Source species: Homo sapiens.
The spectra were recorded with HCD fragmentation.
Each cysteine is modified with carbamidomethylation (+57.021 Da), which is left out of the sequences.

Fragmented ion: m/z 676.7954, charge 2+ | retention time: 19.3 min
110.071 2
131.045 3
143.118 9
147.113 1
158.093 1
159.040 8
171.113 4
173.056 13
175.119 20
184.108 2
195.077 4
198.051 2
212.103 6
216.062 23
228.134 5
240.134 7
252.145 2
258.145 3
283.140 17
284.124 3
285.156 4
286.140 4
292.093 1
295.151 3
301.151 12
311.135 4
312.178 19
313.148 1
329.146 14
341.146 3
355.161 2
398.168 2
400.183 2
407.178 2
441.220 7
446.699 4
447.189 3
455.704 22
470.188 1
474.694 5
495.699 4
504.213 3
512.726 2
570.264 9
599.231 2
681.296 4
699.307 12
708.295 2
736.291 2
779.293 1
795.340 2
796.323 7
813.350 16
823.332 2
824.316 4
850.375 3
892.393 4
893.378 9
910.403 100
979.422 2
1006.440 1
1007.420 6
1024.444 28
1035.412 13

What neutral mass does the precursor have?
It comes to 1351.576 Da, via (m/z − 1.00728) × 2.

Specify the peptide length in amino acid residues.
A total of 11 residues.

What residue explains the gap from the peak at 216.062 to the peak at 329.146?
Gap of 113.084 observed, consistent with residue mass 113.084 for leucine or isoleucine (L/I).

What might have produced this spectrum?
- [Carbamyl]-DGLNPNEEEHR 99%

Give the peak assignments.
y7 = 910.403 | y8 = 1024.444 | b2 = 216.062 | y7++ = 455.704 | y1 = 175.119 | y2 = 312.178 | y6 = 813.350 | b3 = 329.146 | a3 = 301.151 | y5 = 699.307 | int GL-CO = 143.118 | y4 = 570.264 | y7-NH3 = 893.378 | b1 = 159.040 | y6-NH3 = 796.323 | y3 = 441.220 | y8-NH3 = 1007.420 | int NP = 212.103 | int LN = 228.134 | int GLN = 285.156 | int GL = 171.113 | y7-H2O = 892.393 | y5-H2O = 681.296 | b3-H2O = 311.135 | y7-H2O++ = 446.699 | y7-NH3++ = 447.189 | y8-NH3++ = 504.213 | int PNE = 341.146 | a1 = 131.045 | y2-NH3 = 295.151 | int PNEEEH = 736.291 | y8++ = 512.726 | int PNEEE = 599.231 | imm(H) = 110.071 | int NP-CO = 184.108 | b2-H2O = 198.051 | y6-H2O = 795.340 | y6++ = 407.178 | y8-H2O = 1006.440 | int PNEE = 470.188 | y1-NH3 = 158.093

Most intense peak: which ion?
Peak m/z 910.403 -> y7: the last 7 residues (PNEEEHR), charge 1+.

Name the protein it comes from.
Platelet glycoprotein 4 (CD36, P16671), residues 358 to 368.